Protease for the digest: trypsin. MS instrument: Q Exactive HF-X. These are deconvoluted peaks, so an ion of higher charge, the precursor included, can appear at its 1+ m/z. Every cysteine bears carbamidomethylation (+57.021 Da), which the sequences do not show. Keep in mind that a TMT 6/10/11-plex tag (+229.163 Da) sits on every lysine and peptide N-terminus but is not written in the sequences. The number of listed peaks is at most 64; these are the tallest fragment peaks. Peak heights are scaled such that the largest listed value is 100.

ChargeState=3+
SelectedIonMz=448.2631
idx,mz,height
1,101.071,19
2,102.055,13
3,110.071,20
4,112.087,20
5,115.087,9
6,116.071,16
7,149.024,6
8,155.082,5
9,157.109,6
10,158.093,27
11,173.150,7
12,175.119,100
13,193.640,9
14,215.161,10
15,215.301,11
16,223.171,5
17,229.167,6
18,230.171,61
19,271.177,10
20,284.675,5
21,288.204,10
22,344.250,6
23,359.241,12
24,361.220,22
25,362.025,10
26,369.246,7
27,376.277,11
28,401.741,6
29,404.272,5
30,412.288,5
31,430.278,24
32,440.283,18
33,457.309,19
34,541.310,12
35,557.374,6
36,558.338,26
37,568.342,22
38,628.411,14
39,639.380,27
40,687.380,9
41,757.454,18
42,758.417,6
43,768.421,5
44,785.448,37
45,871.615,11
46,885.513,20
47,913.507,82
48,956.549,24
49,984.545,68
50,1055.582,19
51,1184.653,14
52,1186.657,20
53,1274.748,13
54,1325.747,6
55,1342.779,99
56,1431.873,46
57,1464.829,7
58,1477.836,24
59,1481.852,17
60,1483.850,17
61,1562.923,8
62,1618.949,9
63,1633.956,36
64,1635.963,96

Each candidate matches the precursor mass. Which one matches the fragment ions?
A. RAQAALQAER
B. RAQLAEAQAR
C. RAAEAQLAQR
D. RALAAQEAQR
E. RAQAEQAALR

E - RAQAEQAALR.

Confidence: 0.99
What each peak is: y1 175.119, y2 288.204, y3 359.241, y4 430.278, y5 558.338, y6 687.380, y7 758.417, b1^2 193.640, b2 457.309, b5 785.448, b6 913.507, b7 984.545, b8 1055.582, y1-H2O 157.109, y1-NH3 158.093, y2-NH3 271.177, y5-NH3 541.310, b2-NH3 440.283, b3-NH3 568.342, b3-NH3^2 284.675, b4-NH3 639.380, b5-NH3 768.421, a3 557.374, a5 757.454, a6 885.513, a7 956.549, precursor 1342.779, imm(Q) 101.071, imm(E) 102.055, imm(R-NH3) 112.087, whole tag 230.171